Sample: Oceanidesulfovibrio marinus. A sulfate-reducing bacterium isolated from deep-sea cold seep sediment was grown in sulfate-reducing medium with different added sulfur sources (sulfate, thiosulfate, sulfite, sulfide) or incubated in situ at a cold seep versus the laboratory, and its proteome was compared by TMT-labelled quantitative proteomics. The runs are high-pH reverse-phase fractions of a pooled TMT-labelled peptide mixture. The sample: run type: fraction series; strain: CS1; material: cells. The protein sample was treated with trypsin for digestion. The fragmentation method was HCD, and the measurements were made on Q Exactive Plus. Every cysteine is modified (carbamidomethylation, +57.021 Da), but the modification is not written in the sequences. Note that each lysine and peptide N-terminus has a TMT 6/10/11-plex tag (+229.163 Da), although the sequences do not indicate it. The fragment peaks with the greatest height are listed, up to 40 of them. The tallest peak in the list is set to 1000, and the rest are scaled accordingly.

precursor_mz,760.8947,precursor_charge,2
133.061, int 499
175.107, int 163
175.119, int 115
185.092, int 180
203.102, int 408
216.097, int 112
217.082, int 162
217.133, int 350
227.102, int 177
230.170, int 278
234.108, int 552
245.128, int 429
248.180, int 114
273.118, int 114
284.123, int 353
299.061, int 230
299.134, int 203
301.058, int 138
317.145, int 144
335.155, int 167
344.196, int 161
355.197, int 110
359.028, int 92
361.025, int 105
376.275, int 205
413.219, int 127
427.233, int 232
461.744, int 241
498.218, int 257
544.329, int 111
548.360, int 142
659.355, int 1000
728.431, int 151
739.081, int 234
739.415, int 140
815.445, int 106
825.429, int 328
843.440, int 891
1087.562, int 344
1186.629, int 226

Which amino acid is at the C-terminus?
Asparagine (N).

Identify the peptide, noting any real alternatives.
{"SINDPSPFVTTN": 0.99}

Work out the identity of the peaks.
133.06	y1
234.11	y2
335.16	y3
544.33	b3
659.36	b4
843.44	b6
1087.56	b8
1186.63	b9
216.10	y2-H2O
217.08	y2-NH3
317.15	y3-H2O
825.43	b6-H2O
815.45	a6
175.11	TT-CO internal
185.09	PS internal
203.10	TT internal
217.13	PF-CO internal
245.13	PF internal
344.20	PFV internal
230.17	tag ion

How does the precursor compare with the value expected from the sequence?
Calculated m/z 760.8933 implies an error of +1.8 ppm.

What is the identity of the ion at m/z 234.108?
m/z 234.108 is labelled y2, which refers to the last 2 residues (TN), charge 1+.

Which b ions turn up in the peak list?
b3, b4, b6, b8 and b9.